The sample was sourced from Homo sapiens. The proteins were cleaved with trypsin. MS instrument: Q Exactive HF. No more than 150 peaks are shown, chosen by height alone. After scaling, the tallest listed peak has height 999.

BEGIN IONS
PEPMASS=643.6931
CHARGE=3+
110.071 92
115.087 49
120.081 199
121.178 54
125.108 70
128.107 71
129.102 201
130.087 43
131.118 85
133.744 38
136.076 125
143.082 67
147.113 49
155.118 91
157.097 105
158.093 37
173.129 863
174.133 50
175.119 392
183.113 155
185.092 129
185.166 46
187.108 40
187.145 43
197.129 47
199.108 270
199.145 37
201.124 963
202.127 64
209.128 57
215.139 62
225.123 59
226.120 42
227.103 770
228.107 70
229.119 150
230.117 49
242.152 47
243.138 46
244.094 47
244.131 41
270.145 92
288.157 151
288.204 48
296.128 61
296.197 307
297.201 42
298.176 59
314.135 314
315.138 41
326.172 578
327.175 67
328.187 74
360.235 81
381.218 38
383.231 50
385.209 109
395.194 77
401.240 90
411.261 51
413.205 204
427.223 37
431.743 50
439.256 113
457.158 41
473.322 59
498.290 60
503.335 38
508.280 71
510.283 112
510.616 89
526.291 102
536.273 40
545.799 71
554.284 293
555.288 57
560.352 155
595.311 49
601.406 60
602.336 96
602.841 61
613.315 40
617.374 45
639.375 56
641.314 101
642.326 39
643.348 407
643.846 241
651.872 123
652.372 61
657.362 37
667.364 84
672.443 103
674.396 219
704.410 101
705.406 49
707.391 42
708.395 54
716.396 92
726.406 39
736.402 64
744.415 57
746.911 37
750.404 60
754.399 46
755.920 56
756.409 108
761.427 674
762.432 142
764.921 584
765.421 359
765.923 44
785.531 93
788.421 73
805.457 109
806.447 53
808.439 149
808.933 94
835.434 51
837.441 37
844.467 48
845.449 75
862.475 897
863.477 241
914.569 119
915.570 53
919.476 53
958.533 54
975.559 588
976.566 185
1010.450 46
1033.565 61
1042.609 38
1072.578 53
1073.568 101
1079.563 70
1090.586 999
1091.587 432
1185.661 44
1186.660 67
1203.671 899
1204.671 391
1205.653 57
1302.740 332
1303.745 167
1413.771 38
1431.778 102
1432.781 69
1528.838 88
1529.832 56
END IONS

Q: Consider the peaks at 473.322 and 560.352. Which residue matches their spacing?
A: The spacing of 87.030 matches serine (S), whose residue mass is 87.032.

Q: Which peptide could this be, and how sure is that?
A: LSLSPEVLDLTSNSLK[+57.0215]R
Confidence: good
Alternative assignments: nothing close

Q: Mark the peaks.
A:
internal SP-28 157.10
y1-17 158.09
a2 173.13
a2+i 174.13
y1 175.12
b2-18 183.11
internal SP 185.09
internal LT-28 187.15
internal LT-18 197.13
internal PE-28 199.11
b2 201.12
b2+i 202.13
internal LT 215.14
internal PE 227.10
internal PE+i 228.11
internal EV 229.12
internal SLS-18 270.15
internal SLS 288.16
b3-18 296.20
b3-18+i 297.20
internal LSP 298.18
internal SPE 314.14
internal SPE+i 315.14
internal PEV 326.17
internal PEV+i 327.18
internal VLD 328.19
y2 360.24
y6^2 381.22
b4-18 383.23
internal SLSP 385.21
b4 401.24
internal SPEV 413.21
internal LSPE 427.22
y7^2 431.74
internal PEVL 439.26
y3 473.32
b5 498.29
y9^2 545.80
internal PEVLD 554.28
internal PEVLD+i 555.29
y4 560.35
y10^2 602.34
y10^2+i 602.84
y11^2 651.87
y11^2+i 652.37
y5-17 657.36
internal PEVLDL 667.36
y5 674.40
y12-18^2 707.39
b7-18 708.40
y12^2 716.40
b7 726.41
y13-18^2 755.92
y13-17^2 756.41
y6 761.43
y6+i 762.43
y13^2 764.92
y13^2+i 765.42
y13^2+2i 765.92
y14^2 808.44
y7-18 844.47
y7-17 845.45
y7 862.48
y7+i 863.48
y8-17 958.53
y8 975.56
y8+i 976.57
y9-18 1072.58
y9-17 1073.57
y9 1090.59
y9+i 1091.59
y10-18 1185.66
y10 1203.67
y10+i 1204.67
y11 1302.74
y11+i 1303.75
y12-18 1413.77
y12 1431.78
y12+i 1432.78
y13 1528.84
y13+i 1529.83